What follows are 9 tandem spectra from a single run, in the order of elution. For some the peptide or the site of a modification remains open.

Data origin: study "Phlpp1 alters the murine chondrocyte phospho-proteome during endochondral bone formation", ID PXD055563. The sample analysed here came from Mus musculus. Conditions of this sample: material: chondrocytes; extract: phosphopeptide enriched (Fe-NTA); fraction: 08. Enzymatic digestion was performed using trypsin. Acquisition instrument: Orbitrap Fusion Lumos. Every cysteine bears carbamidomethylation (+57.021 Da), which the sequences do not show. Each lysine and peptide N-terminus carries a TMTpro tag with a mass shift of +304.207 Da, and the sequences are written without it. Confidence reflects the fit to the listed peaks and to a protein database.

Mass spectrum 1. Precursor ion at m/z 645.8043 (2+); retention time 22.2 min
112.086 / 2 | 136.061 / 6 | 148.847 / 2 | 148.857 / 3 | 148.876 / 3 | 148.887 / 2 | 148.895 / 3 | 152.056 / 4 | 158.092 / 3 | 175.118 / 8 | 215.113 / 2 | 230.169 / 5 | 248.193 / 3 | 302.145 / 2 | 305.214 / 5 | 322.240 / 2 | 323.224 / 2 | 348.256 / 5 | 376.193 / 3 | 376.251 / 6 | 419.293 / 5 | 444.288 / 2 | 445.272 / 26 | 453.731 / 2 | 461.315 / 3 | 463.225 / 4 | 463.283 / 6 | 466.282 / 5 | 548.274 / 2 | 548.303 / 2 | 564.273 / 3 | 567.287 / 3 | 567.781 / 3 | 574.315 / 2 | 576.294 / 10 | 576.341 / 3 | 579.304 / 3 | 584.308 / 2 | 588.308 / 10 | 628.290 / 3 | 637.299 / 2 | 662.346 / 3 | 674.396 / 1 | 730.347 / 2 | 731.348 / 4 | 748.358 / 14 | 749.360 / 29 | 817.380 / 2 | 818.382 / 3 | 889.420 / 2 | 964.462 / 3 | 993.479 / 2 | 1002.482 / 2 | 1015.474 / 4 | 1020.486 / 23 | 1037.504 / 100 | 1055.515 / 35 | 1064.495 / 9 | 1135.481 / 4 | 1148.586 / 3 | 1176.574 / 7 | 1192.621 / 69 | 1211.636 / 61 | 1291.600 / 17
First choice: AS[+79.9663]PSTSGSGR
Confidence in the match: 85%
Competing matches: none close
Modifications: phosphorylation on S2
Elemental formula: C42[13C]7H85N14[15N]2O22P
Precursor mass error: +0.2 ppm
Bond coverage: 6 of 9
Measured neutral mass: 1289.594 Da
Fragment assignments:
b(2)-H3PO4+ 445.27
y(8)+ 748.36
y(1)+ 175.12
b(1)+ 376.25
a(1)+ 348.26
tag ion 305.21
y(5)+ 463.23
y(6)+ 564.27
y(1)-NH3+ 158.09
y(4)+ 376.19
imm. R-NH3 112.09
y(8)-H2O+ 730.35
y(2)-NH3+ 215.11
y(3)-NH3+ 302.15
y(9)-H3PO4+ 817.38

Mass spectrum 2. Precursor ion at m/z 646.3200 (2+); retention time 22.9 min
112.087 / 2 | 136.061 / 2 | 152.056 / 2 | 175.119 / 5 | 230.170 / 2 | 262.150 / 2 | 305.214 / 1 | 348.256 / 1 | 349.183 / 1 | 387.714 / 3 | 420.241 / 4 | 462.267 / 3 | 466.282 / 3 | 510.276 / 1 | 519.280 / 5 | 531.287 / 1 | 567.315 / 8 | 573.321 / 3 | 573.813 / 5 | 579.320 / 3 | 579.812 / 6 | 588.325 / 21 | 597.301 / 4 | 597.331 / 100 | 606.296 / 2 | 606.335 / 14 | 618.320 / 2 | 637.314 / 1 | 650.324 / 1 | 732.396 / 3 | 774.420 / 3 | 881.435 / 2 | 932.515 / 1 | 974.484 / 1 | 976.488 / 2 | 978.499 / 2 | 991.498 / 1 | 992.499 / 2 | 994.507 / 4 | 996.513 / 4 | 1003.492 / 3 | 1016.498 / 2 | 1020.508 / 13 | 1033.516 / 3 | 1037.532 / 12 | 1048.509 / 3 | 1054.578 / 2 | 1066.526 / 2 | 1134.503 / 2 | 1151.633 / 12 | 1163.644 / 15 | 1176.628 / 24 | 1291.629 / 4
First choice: DRSS[+79.9663]LSSR
Confidence in the match: 80%
Competing matches: DRS[+79.9663]SLSSR [15%]
Same sequence; the site is what is uncertain.
Measured neutral mass: 1290.625 Da
Fragment assignments (first sequence):
precursor-H3PO4++ 597.33
y(1)+ 175.12
precursor+ 1291.63
b(1)+ 420.24
b(4)-H3PO4+ 732.40
y(7)-H3PO4+ 774.42
y(4)+ 462.27
y(7)-H3PO4++ 387.71
y(6)-H3PO4+ 618.32
y(2)+ 262.15
imm. R-NH3 112.09
y(3)+ 349.18
y(5)-H3PO4+ 531.29
b(7)-H3PO4++ 510.28
tag ion 305.21
b(6)-H3PO4+ 932.52
precursor-H2O++ 637.31

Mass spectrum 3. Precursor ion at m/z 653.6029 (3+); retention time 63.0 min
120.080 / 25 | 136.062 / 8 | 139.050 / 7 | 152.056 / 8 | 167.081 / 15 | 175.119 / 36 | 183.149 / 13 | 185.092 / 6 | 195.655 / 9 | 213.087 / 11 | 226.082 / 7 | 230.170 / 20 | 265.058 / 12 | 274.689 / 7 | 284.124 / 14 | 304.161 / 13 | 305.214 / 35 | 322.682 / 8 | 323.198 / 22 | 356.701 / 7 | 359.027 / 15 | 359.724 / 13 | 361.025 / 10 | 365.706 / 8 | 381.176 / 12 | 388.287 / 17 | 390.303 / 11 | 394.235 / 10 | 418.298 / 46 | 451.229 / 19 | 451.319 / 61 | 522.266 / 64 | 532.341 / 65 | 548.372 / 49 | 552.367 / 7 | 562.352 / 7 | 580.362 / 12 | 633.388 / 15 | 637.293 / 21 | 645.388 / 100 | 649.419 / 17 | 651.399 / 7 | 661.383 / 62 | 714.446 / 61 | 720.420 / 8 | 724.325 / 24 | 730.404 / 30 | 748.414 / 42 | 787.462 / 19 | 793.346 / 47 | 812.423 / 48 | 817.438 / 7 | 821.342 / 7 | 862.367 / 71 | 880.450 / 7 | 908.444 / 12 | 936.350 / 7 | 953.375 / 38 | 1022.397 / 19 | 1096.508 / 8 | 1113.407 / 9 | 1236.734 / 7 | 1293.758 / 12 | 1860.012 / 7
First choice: LNESCCS[+79.9663]SDAFER
Confidence in the match: 95%
Competing matches: none close
Modifications: phosphorylation on S7
Elemental formula: C69[13C]7H121N20[15N]2O32PS2
Precursor mass error: -0.2 ppm
Bond coverage: 11 of 12
Measured neutral mass: 1957.787 Da
Fragment assignments:
b(2)+ 532.34
y(4)+ 522.27
b(3)+ 661.38
y(7)-H3PO4+ 793.35
b(1)+ 418.30
b(4)+ 748.41
y(8)-H3PO4+ 953.38
y(1)+ 175.12
tag ion 305.21
b(4)-H2O+ 730.40
imm. F 120.08
y(6)+ 724.33
y(5)+ 637.29
y(3)+ 451.23
a(3)+ 633.39
y(2)+ 304.16
b(5)+ 908.44
a(1)+ 390.30
y(9)-H3PO4+ 1113.41
a(4)+ 720.42
a(5)+ 880.45

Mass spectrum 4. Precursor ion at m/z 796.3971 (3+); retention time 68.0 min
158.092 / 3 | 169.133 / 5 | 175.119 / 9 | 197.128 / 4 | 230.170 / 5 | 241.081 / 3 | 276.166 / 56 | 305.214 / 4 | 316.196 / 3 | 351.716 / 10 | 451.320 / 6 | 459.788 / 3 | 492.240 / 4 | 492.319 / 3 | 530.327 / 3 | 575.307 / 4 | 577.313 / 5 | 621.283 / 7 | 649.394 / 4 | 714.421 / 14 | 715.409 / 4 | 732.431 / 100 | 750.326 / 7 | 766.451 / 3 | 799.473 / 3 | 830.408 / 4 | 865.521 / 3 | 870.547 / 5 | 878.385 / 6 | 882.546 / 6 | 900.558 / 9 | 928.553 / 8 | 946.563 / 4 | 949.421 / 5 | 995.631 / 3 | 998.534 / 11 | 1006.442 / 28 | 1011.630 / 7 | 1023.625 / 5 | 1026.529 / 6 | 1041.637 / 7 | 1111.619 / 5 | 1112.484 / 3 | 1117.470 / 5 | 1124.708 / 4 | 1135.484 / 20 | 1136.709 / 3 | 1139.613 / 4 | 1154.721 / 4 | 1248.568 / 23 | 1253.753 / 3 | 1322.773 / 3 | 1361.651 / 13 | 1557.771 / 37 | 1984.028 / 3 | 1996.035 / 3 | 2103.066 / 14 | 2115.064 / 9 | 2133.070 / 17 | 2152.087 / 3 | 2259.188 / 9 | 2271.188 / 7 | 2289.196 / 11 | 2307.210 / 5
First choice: RTST[+79.9663]PVILEGAQEETDTR
Confidence in the match: 80%
Competing matches: RTS[+79.9663]TPVILEGAQEETDTR [10%]; RT[+79.9663]STPVILEGAQEETDTR [5%]
Same sequence; the site is what is uncertain.
Measured neutral mass: 2386.169 Da
Fragment assignments (first sequence):
b(4)-H3PO4+ 732.43
y(2)+ 276.17
y(14)+ 1557.77
y(9)+ 1006.44
y(11)+ 1248.57
y(10)+ 1135.48
y(12)+ 1361.65
a(6)+ 998.53
y(1)+ 175.12
b(6)-H3PO4+ 928.55
y(6)+ 750.33
b(7)-H3PO4+ 1041.64
y(5)+ 621.28
b(6)+ 1026.53
y(7)+ 878.39
y(10)-H2O+ 1117.47
internal-PV-CO 169.13
y(8)+ 949.42
a(7)+ 1111.62
b(8)-H3PO4+ 1154.72
tag ion 305.21
b(4)+ 830.41
internal-PV 197.13
b(7)+ 1139.61
y(4)+ 492.24
b(3)+ 649.39
y(1)-NH3+ 158.09
b(3)-H2O++ 316.20

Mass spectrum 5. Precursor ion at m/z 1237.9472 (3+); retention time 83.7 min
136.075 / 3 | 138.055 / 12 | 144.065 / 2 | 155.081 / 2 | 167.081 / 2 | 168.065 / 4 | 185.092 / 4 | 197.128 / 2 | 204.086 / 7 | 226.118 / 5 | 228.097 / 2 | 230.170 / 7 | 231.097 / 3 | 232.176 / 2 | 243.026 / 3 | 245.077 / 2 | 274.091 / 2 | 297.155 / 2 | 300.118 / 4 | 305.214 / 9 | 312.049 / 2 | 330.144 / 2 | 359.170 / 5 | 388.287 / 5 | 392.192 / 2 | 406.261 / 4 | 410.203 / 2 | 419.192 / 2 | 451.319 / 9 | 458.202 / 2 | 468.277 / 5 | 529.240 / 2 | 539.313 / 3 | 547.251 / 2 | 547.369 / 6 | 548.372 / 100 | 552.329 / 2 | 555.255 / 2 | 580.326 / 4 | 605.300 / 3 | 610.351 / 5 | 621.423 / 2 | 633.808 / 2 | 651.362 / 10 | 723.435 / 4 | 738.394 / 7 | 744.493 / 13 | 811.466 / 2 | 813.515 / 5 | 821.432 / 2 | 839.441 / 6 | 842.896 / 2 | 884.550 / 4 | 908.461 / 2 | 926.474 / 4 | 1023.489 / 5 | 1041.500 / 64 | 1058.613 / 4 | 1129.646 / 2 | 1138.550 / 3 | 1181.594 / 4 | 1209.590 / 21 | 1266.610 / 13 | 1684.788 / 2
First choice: TSSASTSDPAGPSYAAATLQASSAASSAS[+79.9663]PVPK
Confidence in the match: 98%
Competing matches: none close
Modifications: phosphorylation on S29
Elemental formula: C142[13C]14H254N37[15N]4O60P
Precursor mass error: +0.7 ppm
Bond coverage: 14 of 32
Measured neutral mass: 3710.820 Da
Fragment assignments:
y(2)+ 548.37
b(8)+ 1041.50
b(10)+ 1209.59
y(4)+ 744.49
b(11)+ 1266.61
b(4)+ 651.36
y(1)+ 451.32
tag ion 305.21
b(5)+ 738.39
b(6)+ 839.44
b(8)-H2O+ 1023.49
y(5)-H3PO4+ 813.52
internal-PAG 226.12
b(3)+ 580.33
b(1)+ 406.26
b(7)+ 926.47
y(8)-H3PO4+ 1058.61
internal-PS 185.09
a(10)+ 1181.59
y(6)-H3PO4+ 884.55
internal-SDP 300.12
b(9)+ 1138.55
imm. Y 136.08
internal-PAGPS 410.20
b(7)-H2O+ 908.46
internal-GP 155.08
internal-PV 197.13
internal-PSYA 419.19
internal-PS-H2O 167.08
b(15)+ 1684.79
b(6)-H2O+ 821.43
y(9)-H3PO4+ 1129.65
a(3)+ 552.33

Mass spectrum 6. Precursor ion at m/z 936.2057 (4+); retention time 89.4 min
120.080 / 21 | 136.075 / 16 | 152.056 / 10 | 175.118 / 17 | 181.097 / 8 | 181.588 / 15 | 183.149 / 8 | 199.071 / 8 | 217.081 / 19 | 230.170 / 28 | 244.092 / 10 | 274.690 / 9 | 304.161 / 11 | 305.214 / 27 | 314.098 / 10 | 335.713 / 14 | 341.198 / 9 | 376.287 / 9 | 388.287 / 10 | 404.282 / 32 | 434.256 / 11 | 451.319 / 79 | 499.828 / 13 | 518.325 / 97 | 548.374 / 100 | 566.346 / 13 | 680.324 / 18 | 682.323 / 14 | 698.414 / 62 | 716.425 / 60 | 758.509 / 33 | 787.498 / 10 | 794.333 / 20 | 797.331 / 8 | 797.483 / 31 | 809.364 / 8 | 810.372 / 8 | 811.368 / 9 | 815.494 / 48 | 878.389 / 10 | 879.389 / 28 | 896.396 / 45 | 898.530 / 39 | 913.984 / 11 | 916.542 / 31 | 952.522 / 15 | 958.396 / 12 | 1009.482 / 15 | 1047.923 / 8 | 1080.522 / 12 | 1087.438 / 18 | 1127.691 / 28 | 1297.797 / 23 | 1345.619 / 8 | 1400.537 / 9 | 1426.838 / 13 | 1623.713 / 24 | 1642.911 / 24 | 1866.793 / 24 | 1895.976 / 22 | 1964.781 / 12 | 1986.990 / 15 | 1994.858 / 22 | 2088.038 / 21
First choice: VNPTVTFSENYTCS[+79.9663]DSEEGLEKDK
Confidence in the match: 85%
Competing matches: VNPTVTFSENYTCSDS[+79.9663]EEGLEKDK [10%]
Same sequence; the site is what is uncertain.
Modifications: phosphorylation on S14
Elemental formula: C139[13C]21H253N32[15N]6O59PS
Precursor mass error: -0.3 ppm
Bond coverage: 12 of 23
Measured neutral mass: 3740.794 Da
Fragment assignments (first sequence):
b(2)+ 518.33
y(1)+ 451.32
b(4)-H2O+ 698.41
b(4)+ 716.43
b(5)+ 815.49
b(6)-H2O+ 898.53
b(1)+ 404.28
b(6)+ 916.54
b(5)-H2O+ 797.48
y(4)+ 1127.69
tag ion 305.21
y(9)+ 1642.91
y(6)+ 1297.80
y(13)-H3PO4+ 2088.04
imm. F 120.08
internal-SE 217.08
imm. Y 136.08
y(12)-H3PO4+ 1986.99
y(3)++ 499.83
y(7)+ 1426.84
y(2)+ 566.35
y(11)-H3PO4++ 913.98
internal-EN 244.09
a(5)+ 787.50
a(1)+ 376.29
internal-SE-H2O 199.07

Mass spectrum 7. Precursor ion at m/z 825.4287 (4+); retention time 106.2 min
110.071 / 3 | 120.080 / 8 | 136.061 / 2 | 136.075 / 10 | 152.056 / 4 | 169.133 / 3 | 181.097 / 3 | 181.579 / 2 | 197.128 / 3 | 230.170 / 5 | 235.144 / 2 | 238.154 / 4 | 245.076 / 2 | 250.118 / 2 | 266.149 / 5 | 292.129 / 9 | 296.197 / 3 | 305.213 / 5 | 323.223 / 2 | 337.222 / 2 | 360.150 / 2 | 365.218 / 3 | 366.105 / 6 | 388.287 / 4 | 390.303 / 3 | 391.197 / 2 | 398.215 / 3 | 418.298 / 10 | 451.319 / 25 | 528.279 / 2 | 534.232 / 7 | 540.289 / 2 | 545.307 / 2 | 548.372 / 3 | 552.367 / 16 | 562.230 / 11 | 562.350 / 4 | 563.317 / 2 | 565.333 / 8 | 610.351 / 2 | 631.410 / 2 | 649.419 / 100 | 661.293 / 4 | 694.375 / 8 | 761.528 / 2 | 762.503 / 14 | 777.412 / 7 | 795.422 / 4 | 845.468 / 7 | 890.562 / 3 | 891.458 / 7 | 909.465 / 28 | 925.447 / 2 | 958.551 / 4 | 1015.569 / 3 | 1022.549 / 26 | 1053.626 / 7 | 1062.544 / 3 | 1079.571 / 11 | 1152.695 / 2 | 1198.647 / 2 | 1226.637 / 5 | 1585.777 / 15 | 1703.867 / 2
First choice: LM[+15.9949]ETNIGFSSNAPTS[+79.9663]PVVYQLPTK
Confidence in the match: 85%
Competing matches: LM[+15.9949]ETNIGFSSNAPT[+79.9663]SPVVYQLPTK [10%]
Same sequence; the site is what is uncertain.
Modifications: oxidation on M2 and phosphorylation on S15
Elemental formula: C132[13C]14H235N30[15N]4O47PS
Precursor mass error: +0.1 ppm
Bond coverage: 16 of 23
Measured neutral mass: 3297.686 Da
Fragment assignments (first sequence):
y(3)+ 649.42
b(5)+ 909.47
b(6)+ 1022.55
y(1)+ 451.32
y(2)+ 552.37
b(12)+ 1585.78
y(4)+ 762.50
internal-PTS[+79.9663]PV 562.23
b(7)+ 1079.57
b(1)+ 418.30
imm. Y 136.08
internal-YQ 292.13
b(2)+ 565.33
imm. F 120.08
b(3)+ 694.38
b(5)-H2O+ 891.46
b(4)-H2O+ 777.41
b(5)-CH4SO+ 845.47
y(6)+ 1053.63
internal-PTS[+79.9663] 366.11
b(8)+ 1226.64
tag ion 305.21
b(4)+ 795.42
b(6)-CH4SO+ 958.55
internal-PTS[+79.9663]PVV 661.29
internal-PVV 296.20
internal-PV-CO 169.13
b(7)-CH4SO+ 1015.57
internal-PV 197.13
b(7)-NH3+ 1062.54
y(5)+ 890.56
a(1)+ 390.30
internal-SSNA 360.15
y(3)-H2O+ 631.41
a(8)+ 1198.65
internal-VYQ 391.20
y(7)+ 1152.70

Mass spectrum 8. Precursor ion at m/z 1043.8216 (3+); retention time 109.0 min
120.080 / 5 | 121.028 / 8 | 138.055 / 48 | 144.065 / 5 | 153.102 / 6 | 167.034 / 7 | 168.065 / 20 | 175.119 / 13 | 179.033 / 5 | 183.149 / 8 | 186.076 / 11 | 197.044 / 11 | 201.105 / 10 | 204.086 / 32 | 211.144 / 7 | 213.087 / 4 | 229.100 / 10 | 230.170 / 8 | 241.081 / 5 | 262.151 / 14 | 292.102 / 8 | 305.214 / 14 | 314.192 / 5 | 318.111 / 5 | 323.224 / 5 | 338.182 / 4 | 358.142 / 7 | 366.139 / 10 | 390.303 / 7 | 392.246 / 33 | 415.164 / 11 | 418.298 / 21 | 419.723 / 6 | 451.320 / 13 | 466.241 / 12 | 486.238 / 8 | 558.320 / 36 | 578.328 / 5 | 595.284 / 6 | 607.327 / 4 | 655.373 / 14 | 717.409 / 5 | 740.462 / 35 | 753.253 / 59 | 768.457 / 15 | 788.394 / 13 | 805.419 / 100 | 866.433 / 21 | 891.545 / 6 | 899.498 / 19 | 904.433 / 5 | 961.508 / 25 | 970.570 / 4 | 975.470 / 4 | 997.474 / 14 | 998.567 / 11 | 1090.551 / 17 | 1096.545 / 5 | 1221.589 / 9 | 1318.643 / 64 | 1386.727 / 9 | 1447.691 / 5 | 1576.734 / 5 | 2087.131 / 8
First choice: SPS[+79.9663]PLMVVDNEEEPMEGVPLEQYR
Confidence in the match: 99%
Competing matches: none close
Modifications: phosphorylation on S3
Elemental formula: C126[13C]7H211N30[15N]2O48PS2
Precursor mass error: +0.7 ppm
Bond coverage: 15 of 23
Measured neutral mass: 3128.443 Da
Fragment assignments:
y(6)+ 805.42
y(11)+ 1318.64
b(3)-H3PO4+ 558.32
b(1)+ 392.25
y(8)+ 961.51
b(5)+ 866.43
b(6)-H3PO4+ 899.50
y(9)+ 1090.55
b(5)-H3PO4+ 768.46
b(4)-H3PO4+ 655.37
tag ion 305.21
b(6)+ 997.47
y(1)+ 175.12
y(6)-NH3+ 788.39
y(3)+ 466.24
b(7)-H3PO4+ 998.57
internal-PMEG 415.16
internal-PM 229.10
internal-PM-CO 201.11
y(10)+ 1221.59
internal-PL-CO 183.15
internal-EPM 358.14
internal-PL 211.14
y(4)+ 595.28
y(12)+ 1447.69
b(7)+ 1096.55
y(13)+ 1576.73
internal-MEG 318.11
y(2)+ 338.18

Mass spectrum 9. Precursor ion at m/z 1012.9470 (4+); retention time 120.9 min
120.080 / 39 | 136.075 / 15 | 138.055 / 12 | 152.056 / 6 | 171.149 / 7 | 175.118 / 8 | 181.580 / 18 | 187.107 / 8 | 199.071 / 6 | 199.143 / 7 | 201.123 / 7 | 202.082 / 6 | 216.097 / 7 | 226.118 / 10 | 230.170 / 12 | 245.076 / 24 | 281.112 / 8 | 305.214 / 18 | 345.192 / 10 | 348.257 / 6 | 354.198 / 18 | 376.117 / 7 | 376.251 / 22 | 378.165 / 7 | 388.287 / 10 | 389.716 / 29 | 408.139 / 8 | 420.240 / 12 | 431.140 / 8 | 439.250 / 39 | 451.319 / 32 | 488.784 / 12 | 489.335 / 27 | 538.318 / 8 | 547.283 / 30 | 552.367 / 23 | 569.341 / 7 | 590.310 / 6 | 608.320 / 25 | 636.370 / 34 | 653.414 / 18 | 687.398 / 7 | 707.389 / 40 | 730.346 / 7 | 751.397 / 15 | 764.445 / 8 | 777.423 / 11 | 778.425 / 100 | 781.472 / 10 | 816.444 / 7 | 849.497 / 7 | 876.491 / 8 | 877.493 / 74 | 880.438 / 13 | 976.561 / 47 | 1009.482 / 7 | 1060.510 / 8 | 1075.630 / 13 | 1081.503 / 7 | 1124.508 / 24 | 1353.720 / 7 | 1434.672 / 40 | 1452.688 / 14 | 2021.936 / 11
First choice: ALM[+15.9949]DEEDMEDVVDADEYLIPQQGFFNS[+79.9663]PSTSR
Confidence in the match: 90%
Competing matches: none close
Modifications: oxidation on M3 and phosphorylation on S27
Elemental formula: C164[13C]7H260N39[15N]2O66PS2
Precursor mass error: -0.4 ppm
Bond coverage: 9 of 31
Measured neutral mass: 4047.759 Da
Fragment assignments:
y(13)-H3PO4+ 1434.67
imm. F 120.08
b(3)+ 636.37
y(5)+ 547.28
b(2)+ 489.34
b(7)+ 1124.51
b(1)+ 376.25
tag ion 305.21
imm. Y 136.08
b(4)+ 751.40
b(5)+ 880.44
y(1)+ 175.12
internal-DEY 408.14
b(7)-CH4SO+ 1060.51
internal-DADE 431.14
b(6)+ 1009.48
internal-EDM 376.12
b(4)-CH4SO+ 687.40
y(10)-H3PO4+ 1081.50
y(7)-H3PO4+ 730.35
b(5)-CH4SO+ 816.44
a(1)+ 348.26
Probably co-isolated: DSTVAVVVYDITNVNSFQQTTK [z=3] - y(1)+ 451.32, y(2)+ 552.37, b(3)+ 608.32, y(3)+ 653.41, b(4)+ 707.39, b(5)+ 778.43, y(4)+ 781.47, b(6)+ 877.49, b(7)+ 976.56, b(8)+ 1075.63, b(10)+ 1353.72